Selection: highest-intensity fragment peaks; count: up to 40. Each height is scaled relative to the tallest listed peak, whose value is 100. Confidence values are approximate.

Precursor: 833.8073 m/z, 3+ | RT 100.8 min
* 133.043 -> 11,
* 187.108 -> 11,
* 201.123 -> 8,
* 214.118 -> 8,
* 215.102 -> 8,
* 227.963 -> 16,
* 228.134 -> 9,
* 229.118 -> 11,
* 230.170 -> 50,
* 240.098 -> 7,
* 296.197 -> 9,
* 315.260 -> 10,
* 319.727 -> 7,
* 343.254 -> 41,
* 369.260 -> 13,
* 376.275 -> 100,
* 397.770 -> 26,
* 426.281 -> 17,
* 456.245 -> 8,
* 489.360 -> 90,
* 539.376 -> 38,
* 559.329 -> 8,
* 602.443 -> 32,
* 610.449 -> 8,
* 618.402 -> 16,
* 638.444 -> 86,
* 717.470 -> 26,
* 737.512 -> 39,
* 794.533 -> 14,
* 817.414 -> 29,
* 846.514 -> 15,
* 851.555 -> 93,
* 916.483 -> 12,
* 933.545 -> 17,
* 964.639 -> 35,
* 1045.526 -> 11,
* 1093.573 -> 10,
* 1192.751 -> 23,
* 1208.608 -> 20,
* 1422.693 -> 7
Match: (tmt)-LPVVVGGLLDVDC(cam)SEDIIK(tmt)
Probability: 99%
Mods: a TMT 6/10/11-plex tag on the N-terminus, carbamidomethylation on C13 and a TMT 6/10/11-plex tag on K19
Elemental formula: C106[13C]8H193N23[15N]2O34S
Theoretical neutral mass: 2498.4072 Da
Error: -2.8 ppm
Bonds covered: 17 of 18
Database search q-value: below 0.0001
Measured neutral mass: 2498.400 Da
Order not shown by the fragments: P2-V3
Peaks accounted for:
133.04  imm C(cam)
187.11  DV-CO internal
201.12  LD-CO internal
214.12  VGG internal
215.10  DV internal
228.13  GGL internal
229.12  LD internal
230.17  tag ion
296.20  PVV internal
315.26  a1
343.25  b1
376.28  y1
489.36  y2
539.38  b3
602.44  y3
610.45  a4
638.44  b4
717.47  y4
737.51  b5
794.53  b6
846.51  y5
851.56  b7
933.55  y6
964.64  b8
1093.57  y7
1192.75  b10
1208.61  y8
1422.69  y10

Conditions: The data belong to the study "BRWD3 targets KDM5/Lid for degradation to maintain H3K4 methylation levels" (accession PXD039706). Sample from Drosophila melanogaster. Sample details: material: embryos; time: 18-24 h after egg laying; extract: anti-HA immunoprecipitation; mixed conditions: BRWD3-HA IP and Oregon-R control IP, 3 replicates each. Digested with trypsin. These are HCD spectra acquired on Orbitrap Fusion.